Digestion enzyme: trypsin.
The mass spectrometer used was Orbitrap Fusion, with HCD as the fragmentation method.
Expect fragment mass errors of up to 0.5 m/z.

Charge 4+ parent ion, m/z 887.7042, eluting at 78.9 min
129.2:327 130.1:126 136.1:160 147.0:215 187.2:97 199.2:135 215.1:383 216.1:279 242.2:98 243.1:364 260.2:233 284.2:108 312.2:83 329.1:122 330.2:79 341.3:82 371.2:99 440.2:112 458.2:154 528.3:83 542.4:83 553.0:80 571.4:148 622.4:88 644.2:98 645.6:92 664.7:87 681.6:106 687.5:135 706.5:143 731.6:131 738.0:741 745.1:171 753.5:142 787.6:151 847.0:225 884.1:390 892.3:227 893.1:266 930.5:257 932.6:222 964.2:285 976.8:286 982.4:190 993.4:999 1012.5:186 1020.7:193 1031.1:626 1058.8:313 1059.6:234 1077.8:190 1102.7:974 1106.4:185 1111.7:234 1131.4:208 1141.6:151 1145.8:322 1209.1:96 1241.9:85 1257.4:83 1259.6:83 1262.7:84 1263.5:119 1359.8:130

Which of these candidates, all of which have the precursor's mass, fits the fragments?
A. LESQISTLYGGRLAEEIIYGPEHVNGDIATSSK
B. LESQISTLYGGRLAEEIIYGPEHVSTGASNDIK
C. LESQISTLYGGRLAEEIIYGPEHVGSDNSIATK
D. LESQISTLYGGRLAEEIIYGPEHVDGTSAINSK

Choose B, LESQISTLYGGRLAEEIIYGPEHVSTGASNDIK.

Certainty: very high, 99%
Marked peaks: 129.2 y1-H2O | 136.1 immonium Y | 147.0 y1 | 215.1 a2 | 242.2 y2-H2O | 243.1 b2 | 260.2 y2 | 440.2 b4-H2O | 458.2 b4 | 571.4 b5 | 706.5 y14^2 | 892.3 y9 | 993.4 y28^3 | 1031.1 y29^3 | 1058.8 b30^3 | 1102.7 y31^3 | 1131.4 b11-H2O | 1145.8 y32^3 or b21^2 | 1257.4 y12 or y24^2